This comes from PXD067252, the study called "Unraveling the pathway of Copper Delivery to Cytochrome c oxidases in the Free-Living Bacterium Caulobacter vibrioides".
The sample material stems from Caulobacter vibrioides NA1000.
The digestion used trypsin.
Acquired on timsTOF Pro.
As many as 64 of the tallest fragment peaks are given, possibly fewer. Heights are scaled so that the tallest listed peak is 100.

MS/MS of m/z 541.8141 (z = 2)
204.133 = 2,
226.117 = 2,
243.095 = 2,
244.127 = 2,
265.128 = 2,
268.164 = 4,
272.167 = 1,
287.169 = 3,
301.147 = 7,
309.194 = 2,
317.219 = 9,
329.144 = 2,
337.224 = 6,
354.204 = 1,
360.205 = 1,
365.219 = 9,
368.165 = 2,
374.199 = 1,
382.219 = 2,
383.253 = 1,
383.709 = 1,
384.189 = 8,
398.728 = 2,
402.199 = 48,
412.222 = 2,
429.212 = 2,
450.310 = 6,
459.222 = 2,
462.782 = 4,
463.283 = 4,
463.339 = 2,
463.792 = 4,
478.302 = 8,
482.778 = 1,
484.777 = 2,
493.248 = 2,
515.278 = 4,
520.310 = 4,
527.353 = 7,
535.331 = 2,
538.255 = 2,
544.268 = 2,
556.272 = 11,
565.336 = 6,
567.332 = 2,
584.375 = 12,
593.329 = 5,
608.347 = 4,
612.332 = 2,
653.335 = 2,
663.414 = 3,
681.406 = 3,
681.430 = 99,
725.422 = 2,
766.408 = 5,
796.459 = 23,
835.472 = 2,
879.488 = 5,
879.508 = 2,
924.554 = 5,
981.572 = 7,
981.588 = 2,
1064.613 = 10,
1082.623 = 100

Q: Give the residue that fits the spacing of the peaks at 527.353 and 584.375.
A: The residue mass of glycine (G) is 57.021, which matches the gap of 57.022.

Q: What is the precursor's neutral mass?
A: Neutral mass = 2 × (m/z − 1.00728) = 1081.614 Da.

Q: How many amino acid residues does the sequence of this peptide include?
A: It contains 11 residues.

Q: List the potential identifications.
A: TGKDPGPLLGK
Chance of being right: 0.99

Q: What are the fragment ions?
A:
  204.133 y2
  317.219 y3
  527.353 y5
  584.375 y6
  681.430 y7
  796.459 y8
  398.728 y8^2
  924.554 y9
  462.782 y9^2
  981.572 y10
  287.169 b3
  402.199 b4
  556.272 b6
  653.335 b7
  766.408 b8
  383.709 b8^2
  879.488 b9
  482.778 y10-17^2
  384.189 b4-18
  538.255 b6-18
  1082.623 parent
  244.127 int KD
  268.164 int GPL
  365.219 int PGPL
  478.302 int PGPLL
  463.283 y9^2 M+1

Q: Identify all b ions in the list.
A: b3, b4, b6, b7, b8 and b9.

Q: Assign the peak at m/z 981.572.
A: The ion y10 gives the peak at m/z 981.572; it corresponds to the last 10 residues (GKDPGPLLGK), charge 1+.

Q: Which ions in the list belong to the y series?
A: y2, y3, y5, y6, y7, y8, y9 and y10.

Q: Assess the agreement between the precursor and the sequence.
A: The theoretical value, m/z 541.8139, yields a relative error of +0.5 ppm.